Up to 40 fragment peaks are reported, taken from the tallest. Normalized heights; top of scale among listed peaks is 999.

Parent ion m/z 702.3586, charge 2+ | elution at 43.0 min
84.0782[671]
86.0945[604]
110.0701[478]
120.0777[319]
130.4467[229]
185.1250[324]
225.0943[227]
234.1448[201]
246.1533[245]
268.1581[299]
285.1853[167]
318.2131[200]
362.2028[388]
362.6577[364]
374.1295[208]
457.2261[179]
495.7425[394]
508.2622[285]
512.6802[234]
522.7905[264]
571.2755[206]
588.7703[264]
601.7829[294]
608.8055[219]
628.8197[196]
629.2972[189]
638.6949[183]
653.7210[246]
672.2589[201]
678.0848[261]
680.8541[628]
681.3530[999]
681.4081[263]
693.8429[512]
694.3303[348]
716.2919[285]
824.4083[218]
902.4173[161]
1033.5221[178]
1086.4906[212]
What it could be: {"LAWHSAGTFDK(carb)K": "75%", "LAWHSAGTFDKK(carb)": "10%"}
Peak annotations, taking the likeliest candidate:
mz,ion
318.2131,y2 +K(carb)K
681.3530,y5 +TFD
1033.5221,y9
185.1250,b2 +LA
508.2622,b4 +WH
824.4083,b8
1086.4906,b10 +FD
629.2972,b11(2+) +K(carb)
601.7829,y10-17(2+)
693.8429,p-17(2+)
86.0945,immonium L/I
110.0701,immonium H
120.0777,immonium F

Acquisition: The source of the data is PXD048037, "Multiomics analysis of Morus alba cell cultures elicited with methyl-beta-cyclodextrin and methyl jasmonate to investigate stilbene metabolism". Material from Morus alba was analysed. Sample details: material: suspension culture cells; extract: total protein, phenol extraction, tryptic digest. The digestion used trypsin. Setup: 6550 iFunnel Q-TOF LC/MS, CID.